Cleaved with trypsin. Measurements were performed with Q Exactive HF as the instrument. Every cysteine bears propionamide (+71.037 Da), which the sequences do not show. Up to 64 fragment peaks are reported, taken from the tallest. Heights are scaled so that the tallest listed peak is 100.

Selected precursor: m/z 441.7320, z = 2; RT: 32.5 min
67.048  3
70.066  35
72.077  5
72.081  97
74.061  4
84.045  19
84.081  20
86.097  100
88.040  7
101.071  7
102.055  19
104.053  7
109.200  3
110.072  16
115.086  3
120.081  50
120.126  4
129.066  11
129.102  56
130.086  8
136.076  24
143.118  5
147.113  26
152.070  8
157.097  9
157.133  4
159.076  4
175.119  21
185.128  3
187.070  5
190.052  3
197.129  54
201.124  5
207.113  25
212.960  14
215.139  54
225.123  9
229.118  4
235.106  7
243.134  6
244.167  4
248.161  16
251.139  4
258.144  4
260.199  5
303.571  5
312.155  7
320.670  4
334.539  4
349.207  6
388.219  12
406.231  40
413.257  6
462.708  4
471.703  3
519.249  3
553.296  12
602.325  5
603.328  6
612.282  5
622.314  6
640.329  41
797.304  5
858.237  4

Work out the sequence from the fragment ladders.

With m/z 441.7320 and charge 2+, the precursor has a neutral mass of 881.449 Da.

y series, read from the C-terminus, starting from water plus a proton (19.018):
y1 147.113: +128.095 = K
y2 248.161: +101.048 = T
y3 349.207: +101.046 = T
y4 406.231: +57.024 = G
y5 553.296: +147.065 = F
y6 640.329: +87.033 = S
End of the y ladder to MH+: 242.13 = a gap consistent with E + L/I, or K + N

What the steps support is [242.13]SFGTTK; they leave the rest open.

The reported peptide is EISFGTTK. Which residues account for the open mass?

242.13 = EI (calculated 242.127)
Total: 881.449 Da calculated, 881.449 Da from the precursor.

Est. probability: 0.99
Matched peaks: imm T = 74.061, imm E-H2O = 84.045, imm K-NH3 = 84.081, imm L/I = 86.097, a1 = 102.055, imm F = 120.081, y1-H2O = 129.102, y1-NH3 = 130.086, y1 = 147.113, internal-GT = 159.076, internal-IS = 201.124, internal-SF-CO = 207.113, a2 = 215.139, b2-H2O = 225.123, internal-SF = 235.106, b2 = 243.134, y2 = 248.161, b3-H2O = 312.155, y6²⁺ = 320.670, y3 = 349.207, y4-H2O = 388.219, y4 = 406.231, y5 = 553.296, y6-H2O = 622.314, y6 = 640.329